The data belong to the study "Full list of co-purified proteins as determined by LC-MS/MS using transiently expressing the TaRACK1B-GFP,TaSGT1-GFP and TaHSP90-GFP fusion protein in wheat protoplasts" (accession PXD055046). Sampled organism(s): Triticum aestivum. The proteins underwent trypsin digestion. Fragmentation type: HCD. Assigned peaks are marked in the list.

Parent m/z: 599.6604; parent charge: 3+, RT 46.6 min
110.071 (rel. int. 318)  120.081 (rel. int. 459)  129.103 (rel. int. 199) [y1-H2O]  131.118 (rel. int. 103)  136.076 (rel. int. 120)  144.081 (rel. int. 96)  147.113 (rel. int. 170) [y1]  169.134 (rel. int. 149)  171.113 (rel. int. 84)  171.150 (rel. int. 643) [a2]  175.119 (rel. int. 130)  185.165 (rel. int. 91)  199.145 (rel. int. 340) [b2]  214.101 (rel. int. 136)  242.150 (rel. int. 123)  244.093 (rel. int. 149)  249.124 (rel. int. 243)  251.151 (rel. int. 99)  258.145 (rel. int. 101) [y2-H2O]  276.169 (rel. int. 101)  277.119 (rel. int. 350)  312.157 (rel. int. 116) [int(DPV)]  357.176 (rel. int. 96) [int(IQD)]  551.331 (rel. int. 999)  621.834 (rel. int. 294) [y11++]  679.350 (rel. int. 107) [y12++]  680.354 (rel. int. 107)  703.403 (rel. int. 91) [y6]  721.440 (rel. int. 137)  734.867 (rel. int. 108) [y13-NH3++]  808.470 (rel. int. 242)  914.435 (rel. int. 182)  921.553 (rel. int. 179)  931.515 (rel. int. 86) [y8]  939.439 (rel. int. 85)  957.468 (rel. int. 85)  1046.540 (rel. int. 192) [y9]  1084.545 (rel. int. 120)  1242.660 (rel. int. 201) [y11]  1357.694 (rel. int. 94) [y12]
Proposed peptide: VVIQDPVDEVDKLAEK
Certainty: strong
PTMs: none | Chemical formula: C79H133N19O28 | Calculated mass: 1795.9567 Da | Cleavages seen: 7 of 15 | Source protein: Eukaryotic translation initiation factor 2 subunit beta (CFC21_052137, A0A9R1G9Z0) | Protein positions: 31-46 | Species: Triticum aestivum | Stretches of unproven order: I3-Q4, P6-V7, E9-V10, D11-E15